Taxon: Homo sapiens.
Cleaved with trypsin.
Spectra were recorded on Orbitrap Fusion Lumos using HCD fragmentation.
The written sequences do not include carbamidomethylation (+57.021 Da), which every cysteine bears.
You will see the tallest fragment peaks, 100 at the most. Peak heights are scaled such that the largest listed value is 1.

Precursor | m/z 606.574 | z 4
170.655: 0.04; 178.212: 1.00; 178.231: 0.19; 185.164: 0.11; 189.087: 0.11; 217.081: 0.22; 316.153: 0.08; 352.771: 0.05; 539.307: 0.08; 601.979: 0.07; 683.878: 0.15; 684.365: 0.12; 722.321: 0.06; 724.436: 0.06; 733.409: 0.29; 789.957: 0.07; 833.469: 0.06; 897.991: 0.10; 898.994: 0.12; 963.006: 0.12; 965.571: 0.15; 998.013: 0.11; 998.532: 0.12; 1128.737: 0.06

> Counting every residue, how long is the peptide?
Length: 20 residues.

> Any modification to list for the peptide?
Yes, the following: a diglycine remnant of ubiquitin on K14.

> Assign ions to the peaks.
539.307 = y4; 965.571 = y7; 683.878 = y10^2; 733.409 = y11^2; 789.957 = y12^2; 833.469 = y13^2; 897.991 = y14^2; 217.081 = b2; 316.153 = b3; 189.087 = a2

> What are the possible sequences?
1. SEVLAEESIVCLQK(gg)ALNHLR, probability 99%

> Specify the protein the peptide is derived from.
Protein regulator of cytokinesis 1 (PRC1, O43663), residues 4 to 23.

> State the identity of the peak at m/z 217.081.
The identity of the m/z 217.081 peak is b2: the first 2 residues (SE), charge 1+.